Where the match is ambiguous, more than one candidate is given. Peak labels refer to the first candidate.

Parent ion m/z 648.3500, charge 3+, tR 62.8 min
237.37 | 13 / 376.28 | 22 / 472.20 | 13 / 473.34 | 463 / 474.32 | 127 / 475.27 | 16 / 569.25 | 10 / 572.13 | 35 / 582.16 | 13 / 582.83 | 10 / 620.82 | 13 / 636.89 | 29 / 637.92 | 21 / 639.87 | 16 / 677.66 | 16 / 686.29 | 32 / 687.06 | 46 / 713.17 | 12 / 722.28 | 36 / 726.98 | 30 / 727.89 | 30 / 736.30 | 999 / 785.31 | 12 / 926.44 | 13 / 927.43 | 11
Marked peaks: 376.28 y1 +K[TMT6plex] | 473.34 y2 +P | 736.30 b10^2 | 726.98 b10-H2O^2 | 474.32 y2 isotope
Sequence: [TMT6plex]-LYC[Carbamidomethyl]FLDTDNVPK[TMT6plex]
Posterior probability: 0.90
Close rivals: nothing close
Modified residues: a TMT 6/10/11-plex tag on the N-terminus, carbamidomethylation on C3 and a TMT 6/10/11-plex tag on K12 | Molecular formula: C83[13C]8H141N17[15N]2O25S | Precursor error: +0.3 ppm | Intensity explained: 80% | Species: Homo sapiens | Residues the ladder does not order: L1-V10

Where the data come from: The sample was obtained from Homo sapiens. Recorded for this sample: material: cells (streptavidin-enriched proximity-labeled proteins); genotype: doxycycline-inducible AT1R-APEX overexpression; extract: biotin-streptavidin enrichment; method: TMT multiplexed labeling, Orbitrap. Digested with trypsin. Note that fragmentation was by CID. The fragment scans are low resolution (about ±0.5 m/z).